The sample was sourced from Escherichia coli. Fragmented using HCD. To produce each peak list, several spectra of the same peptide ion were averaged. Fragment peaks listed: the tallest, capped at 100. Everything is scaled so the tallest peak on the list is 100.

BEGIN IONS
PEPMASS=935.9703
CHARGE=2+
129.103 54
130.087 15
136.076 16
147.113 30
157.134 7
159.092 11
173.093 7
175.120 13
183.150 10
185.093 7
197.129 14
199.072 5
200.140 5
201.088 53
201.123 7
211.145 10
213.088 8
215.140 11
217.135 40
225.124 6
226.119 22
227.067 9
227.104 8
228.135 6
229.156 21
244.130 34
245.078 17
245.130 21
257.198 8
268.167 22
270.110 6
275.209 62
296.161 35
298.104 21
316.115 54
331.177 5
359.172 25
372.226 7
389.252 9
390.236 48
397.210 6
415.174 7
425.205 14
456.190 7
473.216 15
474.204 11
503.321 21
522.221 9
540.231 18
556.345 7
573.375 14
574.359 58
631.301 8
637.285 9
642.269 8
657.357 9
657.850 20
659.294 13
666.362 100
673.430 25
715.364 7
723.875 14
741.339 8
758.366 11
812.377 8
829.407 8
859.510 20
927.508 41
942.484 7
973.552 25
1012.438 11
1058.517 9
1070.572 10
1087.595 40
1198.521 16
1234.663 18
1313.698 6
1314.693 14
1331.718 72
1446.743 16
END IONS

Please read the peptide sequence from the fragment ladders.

The precursor has m/z 935.9703 and charge 2+, which gives a neutral mass of 1869.926 Da.

y series, C-terminal residue first, counted from water plus a proton (19.018):
y1 147.113: +128.095 = K
y2 275.209: +128.096 = K
y3 390.236: +115.027 = maybe D
y4 503.321: +113.085 = L/I
y5 574.359: +71.038 = A
y6 673.430: +99.071 = V
y7 859.510: +186.080 = W
y8 973.552: +114.042 = N
y9 1087.595: +114.043 = N
y10 1234.663: +147.068 = F
y11 1331.718: +97.055 = P
y12 1446.743: +115.025 = D
Remaining mass between the last y ion and MH+: 424.19 = unidentified residues

b ladder (N-terminus first), start = proton (1.007):
b(n) 225.124: +224.117 = unidentified residues
b(n) 296.161: +71.037 = A
b(n) 425.205: +129.044 = E
b(n) 540.231: +115.026 = D
b(n) 637.285: +97.054 = P
b(n) 1012.438: +375.153 = unidentified residues
b(n) 1198.521: +186.083 = W

Partial sequence: {224.117}AEDPFNNWVAL{115.027}KK. Each L may be isoleucine.

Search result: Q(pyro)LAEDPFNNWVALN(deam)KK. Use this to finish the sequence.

Gap 224.117 -> Q(pyro)L (224.116)
Gap 115.027 -> N(deam) (115.027)
Its calculated mass is 1869.926 Da, and the precursor gives 1869.926.

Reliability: secure
Peak annotations:
- y1-H2O, 129.103
- y1-NH3, 130.087
- y1, 147.113
- W immonium, 159.092
- internal-AE-CO, 173.093
- internal-DP-CO, 185.093
- a2, 197.129
- internal-AE, 201.088
- internal-DP, 213.088
- internal-PF-CO, 217.135
- b2, 225.124
- internal-ED-H2O, 227.067
- internal-N(deam)K, 244.130
- internal-ED, 245.078
- internal-PF, 245.130
- y2-H2O, 257.198
- a3, 268.167
- y2, 275.209
- b3, 296.161
- internal-AED-H2O, 298.104
- internal-AED, 316.115
- internal-PFN, 359.172
- y3-H2O, 372.226
- y3, 390.236
- a4, 397.210
- internal-NNW, 415.174
- b4, 425.205
- internal-PFNN, 473.216
- internal-DPFN, 474.204
- y4, 503.321
- b5-H2O, 522.221
- b5, 540.231
- y5, 574.359
- b6, 637.285
- y11-NH3 2+, 657.850
- internal-PFNNW, 659.294
- y11 2+, 666.362
- y6, 673.430
- y12-NH3 2+, 715.364
- y12 2+, 723.875
- internal-PFNNWV, 758.366
- y7, 859.510
- y8, 973.552
- b9, 1012.438
- y9-NH3, 1070.572
- y9, 1087.595
- b10, 1198.521
- y10, 1234.663
- y11-NH3, 1314.693
- y11, 1331.718
- y12, 1446.743